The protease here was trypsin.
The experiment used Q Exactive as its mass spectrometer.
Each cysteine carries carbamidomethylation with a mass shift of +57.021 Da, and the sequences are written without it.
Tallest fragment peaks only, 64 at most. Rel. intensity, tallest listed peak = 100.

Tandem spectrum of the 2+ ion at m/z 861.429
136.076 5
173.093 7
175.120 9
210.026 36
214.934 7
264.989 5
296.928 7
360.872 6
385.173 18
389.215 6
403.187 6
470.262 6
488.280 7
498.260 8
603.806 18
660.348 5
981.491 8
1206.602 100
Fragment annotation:
136.076  imm. Y
173.093  b2
175.120  y1
385.173  b4-H2O
389.215  y3
403.187  b4
488.280  y4
498.260  b5-H2O
603.806  y10^2+
660.348  y11^2+
981.491  y8
1206.602  y10
Match: ATETLPQGCLYVVDR
Probability correct: 0.99
PTMs: only the fixed ones | Chemical formula: C74H120N20O25S | Theoretical neutral mass: 1720.8454 Da | Backbone bonds with an ion: 7 of 14 | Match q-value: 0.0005 | Observed mass: 1720.843 Da | Residues whose order the peaks leave open: A1-T2, E3-T4, P6-Q7, G8-Y11, V13-D14